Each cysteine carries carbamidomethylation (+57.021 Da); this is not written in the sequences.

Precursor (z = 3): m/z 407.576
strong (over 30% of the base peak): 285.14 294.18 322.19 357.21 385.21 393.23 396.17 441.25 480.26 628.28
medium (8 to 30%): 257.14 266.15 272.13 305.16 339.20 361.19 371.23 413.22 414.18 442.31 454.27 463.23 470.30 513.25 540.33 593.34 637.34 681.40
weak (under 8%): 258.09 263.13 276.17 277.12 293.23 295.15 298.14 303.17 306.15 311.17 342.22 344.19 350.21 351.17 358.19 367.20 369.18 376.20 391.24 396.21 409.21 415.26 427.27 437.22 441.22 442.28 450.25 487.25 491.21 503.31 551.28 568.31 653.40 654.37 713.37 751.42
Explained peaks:
* 276.17 = y2-H2O+
* 294.18 = y2+
* 311.17 = int PNV
* 339.20 = b3-H2O+
* 357.21 = b3+
* 361.19 = int NVF
* 441.25 = y3+
* 442.31 = a4+
* 454.27 = int KDIP
* 470.30 = b4+
* 540.33 = y4+
* 637.34 = y5-NH3+
* 654.37 = y5+
* 681.40 = b6+
* 751.42 = y6+
Putative peptide: LKDIPNVFFK (confident)
Modified residues: none
Elemental formula: C60H93N13O14
Intensity explained: 29%
Cleavages seen: 6 of 9
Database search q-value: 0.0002
From protein: DEK-C domain-containing protein (LOC123445278, A0A8I6XAW3)
Location: 97-106
Species: Hordeum vulgare
Order not fixed by the main ion series: L1-D3, F9-K10

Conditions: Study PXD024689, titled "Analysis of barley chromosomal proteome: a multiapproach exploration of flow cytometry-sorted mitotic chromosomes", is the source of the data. The material is from Hordeum vulgare. Sample details: strain: Morex. Protease: trypsin. The spectra were recorded on maXis.